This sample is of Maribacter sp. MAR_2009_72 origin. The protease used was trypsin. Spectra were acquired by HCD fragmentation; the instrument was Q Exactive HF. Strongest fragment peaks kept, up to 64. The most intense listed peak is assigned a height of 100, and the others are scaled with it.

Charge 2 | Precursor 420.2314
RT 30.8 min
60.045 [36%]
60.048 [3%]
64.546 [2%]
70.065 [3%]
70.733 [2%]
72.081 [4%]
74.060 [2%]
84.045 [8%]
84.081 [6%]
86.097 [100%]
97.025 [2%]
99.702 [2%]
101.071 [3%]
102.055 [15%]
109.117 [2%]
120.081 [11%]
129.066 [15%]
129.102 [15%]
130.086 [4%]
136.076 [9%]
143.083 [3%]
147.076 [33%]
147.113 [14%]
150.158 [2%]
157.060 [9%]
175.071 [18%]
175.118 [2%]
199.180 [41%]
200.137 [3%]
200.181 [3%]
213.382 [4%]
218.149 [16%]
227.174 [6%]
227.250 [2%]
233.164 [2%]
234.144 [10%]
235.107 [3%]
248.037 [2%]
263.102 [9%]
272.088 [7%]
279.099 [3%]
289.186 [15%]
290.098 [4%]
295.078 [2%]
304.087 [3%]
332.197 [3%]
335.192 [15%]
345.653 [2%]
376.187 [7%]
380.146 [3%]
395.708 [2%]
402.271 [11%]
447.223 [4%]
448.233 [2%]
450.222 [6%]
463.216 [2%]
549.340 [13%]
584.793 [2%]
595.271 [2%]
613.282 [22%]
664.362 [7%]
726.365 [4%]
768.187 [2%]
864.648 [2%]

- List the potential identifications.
  LLYDTSK [0.90]

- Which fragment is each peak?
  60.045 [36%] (immonium S)
60.048 [3%] (?)
64.546 [2%] (?)
70.065 [3%] (?)
70.733 [2%] (?)
72.081 [4%] (?)
74.060 [2%] (immonium T)
84.045 [8%] (?)
84.081 [6%] (immonium K-NH3)
86.097 [100%] (immonium L/I)
97.025 [2%] (?)
99.702 [2%] (?)
101.071 [3%] (?)
102.055 [15%] (?)
109.117 [2%] (?)
120.081 [11%] (?)
129.066 [15%] (?)
129.102 [15%] (y1-H2O)
130.086 [4%] (y1-NH3)
136.076 [9%] (immonium Y)
143.083 [3%] (?)
147.076 [33%] (?)
147.113 [14%] (y1)
150.158 [2%] (?)
157.060 [9%] (?)
175.071 [18%] (?)
175.118 [2%] (?)
199.180 [41%] (a2)
200.137 [3%] (?)
200.181 [3%] (?)
213.382 [4%] (?)
218.149 [16%] (?)
227.174 [6%] (b2)
227.250 [2%] (?)
233.164 [2%] (?)
234.144 [10%] (y2)
235.107 [3%] (?)
248.037 [2%] (?)
263.102 [9%] (?)
272.088 [7%] (?)
279.099 [3%] (internal YD)
289.186 [15%] (?)
290.098 [4%] (?)
295.078 [2%] (?)
304.087 [3%] (?)
332.197 [3%] (?)
335.192 [15%] (y3)
345.653 [2%] (?)
376.187 [7%] (?)
380.146 [3%] (internal YDT)
395.708 [2%] (?)
402.271 [11%] (?)
447.223 [4%] (?)
448.233 [2%] (?)
450.222 [6%] (y4)
463.216 [2%] (?)
549.340 [13%] (?)
584.793 [2%] (?)
595.271 [2%] (y5-H2O)
613.282 [22%] (y5)
664.362 [7%] (?)
726.365 [4%] (y6)
768.187 [2%] (?)
864.648 [2%] (?)